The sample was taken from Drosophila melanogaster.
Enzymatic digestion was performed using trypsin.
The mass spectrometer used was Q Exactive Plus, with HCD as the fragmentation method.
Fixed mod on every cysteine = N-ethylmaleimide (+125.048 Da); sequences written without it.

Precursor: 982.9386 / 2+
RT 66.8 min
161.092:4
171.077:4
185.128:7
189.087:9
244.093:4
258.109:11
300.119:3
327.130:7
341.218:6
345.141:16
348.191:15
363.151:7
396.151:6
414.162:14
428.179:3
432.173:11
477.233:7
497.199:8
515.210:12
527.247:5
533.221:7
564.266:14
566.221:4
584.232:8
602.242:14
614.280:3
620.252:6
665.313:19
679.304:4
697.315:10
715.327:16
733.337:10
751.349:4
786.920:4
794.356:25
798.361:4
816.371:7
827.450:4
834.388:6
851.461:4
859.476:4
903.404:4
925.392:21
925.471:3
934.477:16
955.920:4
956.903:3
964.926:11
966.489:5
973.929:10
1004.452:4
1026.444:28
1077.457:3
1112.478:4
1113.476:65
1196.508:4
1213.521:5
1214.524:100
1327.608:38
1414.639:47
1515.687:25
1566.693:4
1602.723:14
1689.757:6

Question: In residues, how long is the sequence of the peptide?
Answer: 18 amino acid residues.

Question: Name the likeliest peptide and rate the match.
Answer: TSSSSTSLTSTMETSEYR[Label:13C(6)15N(4)] [firm]

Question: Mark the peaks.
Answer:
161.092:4 a2
171.077:4 b2-18
185.128:7 y1
189.087:9 b2
244.093:4 ?
258.109:11 b3-18
300.119:3 ?
327.130:7 ?
341.218:6 ?
345.141:16 b4-18
348.191:15 y2
363.151:7 b4
396.151:6 ?
414.162:14 ?
428.179:3 ?
432.173:11 b5-18
477.233:7 y3
497.199:8 ?
515.210:12 ?
527.247:5 ?
533.221:7 b6-18
564.266:14 y4
566.221:4 ?
584.232:8 ?
602.242:14 ?
614.280:3 ?
620.252:6 b7-18
665.313:19 y5
679.304:4 ?
697.315:10 ?
715.327:16 ?
733.337:10 b8-18
751.349:4 b8
786.920:4 ?
794.356:25 y6
798.361:4 ?
816.371:7 ?
827.450:4 ?
834.388:6 b9-18
851.461:4 ?
859.476:4 ?
903.404:4 ?
925.392:21 y7
925.471:3 ?
934.477:16 ?
955.920:4 ?
956.903:3 ?
964.926:11 ?
966.489:5 ?
973.929:10 precursor-18^2
1004.452:4 ?
1026.444:28 y8
1077.457:3 ?
1112.478:4 ?
1113.476:65 y9
1196.508:4 y10-18
1213.521:5 ?
1214.524:100 y10
1327.608:38 y11
1414.639:47 y12
1515.687:25 y13
1566.693:4 ?
1602.723:14 y14
1689.757:6 y15

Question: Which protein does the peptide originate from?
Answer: Nuclear pore complex protein Nup50 (Nup50, Q7K0D8), residues 179 to 196.

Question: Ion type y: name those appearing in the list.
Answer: y1, y2, y3, y4, y5, y6, y7, y8, y9, y10, y11, y12, y13, y14 and y15.

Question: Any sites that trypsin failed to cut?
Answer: None were missed.

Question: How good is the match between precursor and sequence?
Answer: Theory gives m/z 982.9351; the error is then +3.6 ppm.